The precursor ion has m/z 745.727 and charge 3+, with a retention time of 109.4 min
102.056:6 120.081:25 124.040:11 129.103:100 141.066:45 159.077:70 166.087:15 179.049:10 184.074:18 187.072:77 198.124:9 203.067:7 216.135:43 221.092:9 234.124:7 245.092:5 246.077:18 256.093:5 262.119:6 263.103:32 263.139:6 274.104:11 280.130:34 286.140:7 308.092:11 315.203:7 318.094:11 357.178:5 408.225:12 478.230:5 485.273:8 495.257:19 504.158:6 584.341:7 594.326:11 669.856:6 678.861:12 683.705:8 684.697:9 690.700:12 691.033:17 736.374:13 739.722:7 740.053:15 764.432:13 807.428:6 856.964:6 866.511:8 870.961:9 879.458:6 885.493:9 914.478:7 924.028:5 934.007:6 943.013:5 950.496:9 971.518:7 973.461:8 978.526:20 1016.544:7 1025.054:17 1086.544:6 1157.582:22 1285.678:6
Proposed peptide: GESDDSILRLAKADGIVSKNF - confident
Elemental formula: C96H159N27O34
Monoisotopic mass: 2234.1543 Da
Share of listed intensity explained: 65%
Bonds covered: 15 of 20
Protein's organism: Mus musculus
Peak labels:
mz,ion
102.056,imm. E
120.081,imm. F
159.077,a2
166.087,y1
187.072,b2
198.124,int SK-H2O
203.067,int SD
216.135,int SK
256.093,b3-H2O
262.119,y2-H2O
263.103,y2-NH3
274.104,b3
280.130,y2
286.140,int DGI
315.203,int VSK
318.094,int SDD
357.178,int ADGI
408.225,y3
478.230,y4-NH3
495.257,y4
504.158,b5
594.326,y5
669.856,b13-H2O^2
678.861,b13^2
683.705,y19^3
736.374,b14^2
739.722,prec-H2O^3
740.053,prec-NH3^3
764.432,y7
866.511,y16^2
870.961,b17^2
879.458,y8
914.478,b18^2
924.028,y17^2
950.496,y9
973.461,b9
978.526,b19^2
1016.544,y19-NH3^2
1025.054,y19^2
1086.544,b10
1157.582,b11
1285.678,b12

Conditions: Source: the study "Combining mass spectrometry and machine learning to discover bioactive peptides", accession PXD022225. Sample from Mus musculus. Conditions of this sample: material: liver; strain: C57BL/KS; genotype: Lepr db/+; health: lean control; time: age 15 weeks. No protease step here; the peptides were measured undigested. The data were collected using HCD fragmentation.